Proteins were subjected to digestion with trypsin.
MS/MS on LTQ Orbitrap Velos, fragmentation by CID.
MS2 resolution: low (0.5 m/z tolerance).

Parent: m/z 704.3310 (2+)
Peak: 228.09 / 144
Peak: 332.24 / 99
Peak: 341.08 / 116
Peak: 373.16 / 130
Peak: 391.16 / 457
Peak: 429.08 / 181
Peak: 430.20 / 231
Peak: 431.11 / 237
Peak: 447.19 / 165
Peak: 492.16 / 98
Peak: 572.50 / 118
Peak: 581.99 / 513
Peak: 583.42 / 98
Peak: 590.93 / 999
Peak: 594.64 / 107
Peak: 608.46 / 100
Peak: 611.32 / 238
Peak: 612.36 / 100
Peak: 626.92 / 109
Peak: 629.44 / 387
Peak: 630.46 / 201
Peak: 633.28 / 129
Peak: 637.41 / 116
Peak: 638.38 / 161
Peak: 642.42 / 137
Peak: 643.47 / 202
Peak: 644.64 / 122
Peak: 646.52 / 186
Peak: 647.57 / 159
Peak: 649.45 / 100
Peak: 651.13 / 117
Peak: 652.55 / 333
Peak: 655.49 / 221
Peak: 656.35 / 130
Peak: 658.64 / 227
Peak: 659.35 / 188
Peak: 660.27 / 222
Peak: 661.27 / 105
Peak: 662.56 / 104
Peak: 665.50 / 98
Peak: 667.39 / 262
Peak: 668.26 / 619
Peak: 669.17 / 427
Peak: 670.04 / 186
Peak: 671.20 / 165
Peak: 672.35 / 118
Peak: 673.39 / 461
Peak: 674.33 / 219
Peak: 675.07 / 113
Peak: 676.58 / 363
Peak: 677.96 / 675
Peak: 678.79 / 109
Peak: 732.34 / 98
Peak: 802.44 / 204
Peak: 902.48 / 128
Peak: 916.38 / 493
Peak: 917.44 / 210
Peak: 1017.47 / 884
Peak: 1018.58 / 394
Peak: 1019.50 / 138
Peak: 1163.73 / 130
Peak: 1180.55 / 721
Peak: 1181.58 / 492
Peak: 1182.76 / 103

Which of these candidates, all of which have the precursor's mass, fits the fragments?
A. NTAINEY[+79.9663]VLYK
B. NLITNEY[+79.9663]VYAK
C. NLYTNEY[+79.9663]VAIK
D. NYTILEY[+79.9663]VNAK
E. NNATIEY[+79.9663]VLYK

NLYTNEY[+79.9663]VAIK, choice C. The b and y ions that match come to 2 for A, 5 for B, 11 for C, 6 for D and 2 for E.

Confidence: 99%
Ion assignments:
m/z 228.09: b2
m/z 373.16: b3-H2O
m/z 391.16: b3
m/z 430.20: y4
m/z 492.16: b4
m/z 590.93: y9++
m/z 673.39: y5
m/z 674.33: y5 iso1
m/z 802.44: y6
m/z 916.38: y7
m/z 917.44: y7 iso1
m/z 1017.47: y8
m/z 1018.58: y8 iso1
m/z 1180.55: y9
m/z 1181.58: y9 iso1